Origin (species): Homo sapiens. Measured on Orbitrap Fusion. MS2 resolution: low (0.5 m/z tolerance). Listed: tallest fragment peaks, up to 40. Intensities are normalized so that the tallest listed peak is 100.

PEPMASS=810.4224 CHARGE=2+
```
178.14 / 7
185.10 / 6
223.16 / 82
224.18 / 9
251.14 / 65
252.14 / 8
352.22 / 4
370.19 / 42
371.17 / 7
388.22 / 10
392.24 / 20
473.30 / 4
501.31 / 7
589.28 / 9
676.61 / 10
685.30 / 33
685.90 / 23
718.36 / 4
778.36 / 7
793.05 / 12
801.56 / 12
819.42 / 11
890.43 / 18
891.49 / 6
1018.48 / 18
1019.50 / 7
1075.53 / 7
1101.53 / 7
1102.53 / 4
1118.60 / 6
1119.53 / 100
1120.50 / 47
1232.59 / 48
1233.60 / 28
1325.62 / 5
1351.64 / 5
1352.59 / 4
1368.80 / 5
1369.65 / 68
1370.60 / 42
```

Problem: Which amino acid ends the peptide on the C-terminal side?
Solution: Arginine [R].

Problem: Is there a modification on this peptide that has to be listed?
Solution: Yes. The peptide carries the following: a heavy SILAC label on R14.

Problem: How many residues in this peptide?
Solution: 14 residues long.

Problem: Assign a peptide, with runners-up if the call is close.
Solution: HIHITQATETTTTR(+10.01)
Confidence: very high, 99%

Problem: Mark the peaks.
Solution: 185.10 y1; 589.28 y5; 718.36 y6; 819.42 y7; 890.43 y8; 1018.48 y9; 1119.53 y10; 1232.59 y11; 1369.65 y12; 685.30 y12++; 251.14 b2; 388.22 b3; 501.31 b4; 1101.53 y10-H2O; 1351.64 y12-H2O; 676.61 y12-H2O++; 370.19 b3-H2O; 392.24 b7-H2O++; 223.16 a2; 473.30 a4; 891.49 y8 13C; 1019.50 y9 13C; 1120.50 y10 13C; 1370.60 y12 13C